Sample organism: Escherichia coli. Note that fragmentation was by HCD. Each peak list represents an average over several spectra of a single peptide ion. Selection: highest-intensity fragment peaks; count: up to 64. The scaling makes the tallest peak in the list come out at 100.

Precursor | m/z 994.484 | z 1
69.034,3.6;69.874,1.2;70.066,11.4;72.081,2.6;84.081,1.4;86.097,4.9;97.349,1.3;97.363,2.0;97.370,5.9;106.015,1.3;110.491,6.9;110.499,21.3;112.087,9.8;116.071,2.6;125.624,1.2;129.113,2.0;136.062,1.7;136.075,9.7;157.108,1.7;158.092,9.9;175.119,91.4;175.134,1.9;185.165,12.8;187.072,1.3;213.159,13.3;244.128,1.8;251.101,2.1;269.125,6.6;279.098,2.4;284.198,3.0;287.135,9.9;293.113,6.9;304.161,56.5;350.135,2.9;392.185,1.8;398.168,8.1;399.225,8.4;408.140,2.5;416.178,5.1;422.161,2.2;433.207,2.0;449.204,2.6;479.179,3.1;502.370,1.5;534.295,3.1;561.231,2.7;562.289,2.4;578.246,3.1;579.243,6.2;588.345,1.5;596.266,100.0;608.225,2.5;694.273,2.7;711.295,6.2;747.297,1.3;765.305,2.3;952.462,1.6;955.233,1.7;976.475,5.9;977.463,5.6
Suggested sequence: VIADYEER 0.99
PTMs: none | Elemental formula: C43H67N11O16 | Monoisotopic mass: 993.4767 Da | Intensity explained: 75% | Backbone bonds with an ion: 6 of 7 | Order not fixed by the main ion series: V1-I2
Fragment matches: 175.119 (y1) | 304.161 (y2) | 433.207 (y3) | 596.266 (y4) | 711.295 (y5) | 213.159 (b2) | 284.198 (b3) | 399.225 (b4) | 562.289 (b5) | 157.108 (y1-18) | 579.243 (y4-17) | 694.273 (y5-17) | 765.305 (y6-17) | 185.165 (a2) | 534.295 (a5) | 976.475 (parent-18) | 977.463 (parent-17) | 187.072 (internal AD) | 251.101 (internal DY-28) | 279.098 (internal DY) | 293.113 (internal YE) | 350.135 (internal ADY) | 408.140 (internal DYE) | 422.161 (internal YEE) | 479.179 (internal ADYE) | 72.081 (V immonium) | 86.097 (L/I immonium) | 112.087 (R-17 immonium) | 129.113 (R immonium) | 136.075 (Y immonium)